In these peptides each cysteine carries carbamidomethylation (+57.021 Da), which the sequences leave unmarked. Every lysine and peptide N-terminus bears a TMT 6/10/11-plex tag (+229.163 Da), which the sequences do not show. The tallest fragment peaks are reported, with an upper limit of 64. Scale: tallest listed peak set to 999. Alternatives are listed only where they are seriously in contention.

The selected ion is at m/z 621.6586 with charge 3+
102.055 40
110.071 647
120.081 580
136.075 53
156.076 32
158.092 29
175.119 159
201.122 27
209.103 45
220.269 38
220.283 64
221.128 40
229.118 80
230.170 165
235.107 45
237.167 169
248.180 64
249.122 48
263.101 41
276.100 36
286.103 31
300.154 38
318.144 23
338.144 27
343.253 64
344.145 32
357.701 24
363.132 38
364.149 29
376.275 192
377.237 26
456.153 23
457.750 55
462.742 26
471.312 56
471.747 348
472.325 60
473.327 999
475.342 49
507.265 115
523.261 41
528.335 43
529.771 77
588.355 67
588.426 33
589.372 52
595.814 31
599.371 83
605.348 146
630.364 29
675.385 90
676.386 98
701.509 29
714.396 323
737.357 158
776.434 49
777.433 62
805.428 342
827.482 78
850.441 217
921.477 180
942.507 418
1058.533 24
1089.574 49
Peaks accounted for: y1 at 175.119, y4 at 523.261, y6 at 737.357, y7 at 850.441, y8 at 921.477, y9 at 1058.533, y9++ at 529.771, b1 at 377.237, b3 at 605.348, b4 at 676.386, b5 at 805.428, b6++ at 471.747, b7++ at 507.265, y1-NH3 at 158.092, b6-H2O++ at 462.742, a5 at 777.433, internal ID-CO at 201.122, internal HA at 209.103, internal ID at 229.118, internal YA at 235.107, internal IDA at 300.154, internal AEH at 338.144, imm E at 102.055, imm H at 110.071, imm F at 120.081, imm Y at 136.075, tag ion at 230.170
Top hit: FIDAEHALDVNYAR, probability 99%
Modifications: only the fixed ones
Mass error: +0.8 ppm
Explained intensity: 51%
Bonds covered: 9 of 13
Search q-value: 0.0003
Protein match: Protein RecA (recA, A0ABX6NL52)
Position in protein: 98-111
Measured neutral mass: 1861.954 Da
Specificity: one end was not made by the enzyme

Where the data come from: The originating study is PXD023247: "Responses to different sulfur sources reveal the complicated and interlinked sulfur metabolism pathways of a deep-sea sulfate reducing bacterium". The sample analysed here came from Oceanidesulfovibrio marinus. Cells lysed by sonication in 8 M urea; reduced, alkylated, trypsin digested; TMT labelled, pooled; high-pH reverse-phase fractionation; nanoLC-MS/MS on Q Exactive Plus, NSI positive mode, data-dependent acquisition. Recorded for this sample: run type: fraction series; strain: CS1; material: cells. Proteolysis was carried out with trypsin. Instrument = Q Exactive Plus; fragmentation = HCD.